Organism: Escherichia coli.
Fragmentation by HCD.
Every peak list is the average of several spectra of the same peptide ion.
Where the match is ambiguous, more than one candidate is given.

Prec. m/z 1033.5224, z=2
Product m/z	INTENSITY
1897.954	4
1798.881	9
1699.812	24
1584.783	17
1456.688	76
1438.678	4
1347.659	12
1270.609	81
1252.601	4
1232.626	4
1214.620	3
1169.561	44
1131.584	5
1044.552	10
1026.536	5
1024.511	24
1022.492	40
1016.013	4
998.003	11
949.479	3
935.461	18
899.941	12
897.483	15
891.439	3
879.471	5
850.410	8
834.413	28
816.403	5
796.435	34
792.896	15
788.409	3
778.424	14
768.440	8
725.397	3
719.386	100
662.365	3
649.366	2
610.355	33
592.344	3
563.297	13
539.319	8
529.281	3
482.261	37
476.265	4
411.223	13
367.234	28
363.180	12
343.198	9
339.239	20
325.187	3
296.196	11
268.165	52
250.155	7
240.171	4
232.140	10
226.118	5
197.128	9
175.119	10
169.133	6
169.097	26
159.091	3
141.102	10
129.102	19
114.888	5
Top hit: APVVDKWTFSTN[+0.9840]GVSIMGR
Estimated confidence: 99%
Formula: C92H144N24O28S
Theoretical neutral mass: 2065.0303 Da
Explained intensity: 96%
Protein match: Uncharacterized protein YgeY (ygeY, P65807)
Species: Escherichia coli
Stretches of unproven order: none
Fragment assignments: 175.119 y1 | 232.140 y2 | 363.180 y3 | 476.265 y4 | 563.297 y5 | 662.365 y6 | 719.386 y7 | 834.413 y8 | 935.461 y9 | 1022.492 y10 | 1169.561 y11 | 1270.609 y12 | 1456.688 y13 | 1584.783 y14 | 792.896 y14^2 | 1699.812 y15 | 850.410 y15^2 | 1798.881 y16 | 899.941 y16^2 | 1897.954 y17 | 949.479 y17^2 | 998.003 y18^2 | 169.097 b2 | 268.165 b3 | 367.234 b4 | 482.261 b5 | 610.355 b6 | 796.435 b7 | 897.483 b8 | 1044.552 b9 | 1131.584 b10 | 1232.626 b11 | 1347.659 b12 | 816.403 y8-18 | 1252.601 y12-18 | 1438.678 y13-18 | 250.155 b3-18 | 592.344 b6-18 | 778.424 b7-18 | 879.471 b8-18 | 1026.536 b9-18 | 1214.620 b11-18 | 141.102 a2 | 240.171 a3 | 339.239 a4 | 768.440 a7 | 1024.511 precursor-18^2 | 169.133 PV-28 internal | 197.128 PV internal | 296.196 PVV internal | 343.198 VDK internal | 411.223 PVVD internal | 529.281 VDKW internal | 539.319 PVVDK internal | 725.397 PVVDKW internal | 159.091 imm(W)